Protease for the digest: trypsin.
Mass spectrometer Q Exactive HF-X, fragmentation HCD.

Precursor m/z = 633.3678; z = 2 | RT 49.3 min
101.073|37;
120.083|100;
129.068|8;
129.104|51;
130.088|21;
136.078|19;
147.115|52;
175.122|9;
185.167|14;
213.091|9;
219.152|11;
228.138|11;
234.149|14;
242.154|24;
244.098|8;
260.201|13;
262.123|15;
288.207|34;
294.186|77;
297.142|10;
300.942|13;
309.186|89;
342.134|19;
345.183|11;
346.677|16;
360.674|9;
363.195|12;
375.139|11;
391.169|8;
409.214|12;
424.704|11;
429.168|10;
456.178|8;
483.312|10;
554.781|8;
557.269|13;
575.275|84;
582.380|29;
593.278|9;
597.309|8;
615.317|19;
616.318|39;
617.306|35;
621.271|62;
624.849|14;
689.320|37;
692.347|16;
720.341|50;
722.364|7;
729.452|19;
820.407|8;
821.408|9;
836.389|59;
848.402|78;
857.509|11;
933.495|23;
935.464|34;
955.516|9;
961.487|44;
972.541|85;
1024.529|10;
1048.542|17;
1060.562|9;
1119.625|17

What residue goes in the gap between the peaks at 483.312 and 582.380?
gap=99.068; residue=valine (V); residue mass=99.068

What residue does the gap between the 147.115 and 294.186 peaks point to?
Difference 147.071, in line with phenylalanine (F) (residue mass 147.068).

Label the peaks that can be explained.
147.115 [y(1)]; 294.186 [y(2)]; 409.214 [y(3)]; 483.312 [b(5)]; 582.380 [b(6)]; 729.452 [b(7)]; 857.509 [b(8)]; 972.541 [b(9)]; 129.104 [y(1)-H2O]; 130.088 [y(1)-NH3]; 955.516 [b(9)-NH3]; 624.849 [parent-NH3++]; 228.138 [internal GIG]; 391.169 [internal FQD]; 101.073 [immonium Q]; 120.083 [immonium F]

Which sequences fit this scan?
RGIGVVFQDFK
Assignment confidence: good, 90%
Close rivals: none found
Probably mixed in: DREGYVQIVFNPDESK, charge 3, m/z 632.65; its peaks: 234.149 [y(2)]; 363.195 [y(3)]; 575.275 [y(5)]; 621.271 [b(5)]; 689.320 [y(6)]; 720.341 [b(6)]; 836.389 [y(7)]; 848.402 [b(7)]; 935.464 [y(8)]; 961.487 [b(8)]; 1048.542 [y(9)]; 1060.562 [b(9)]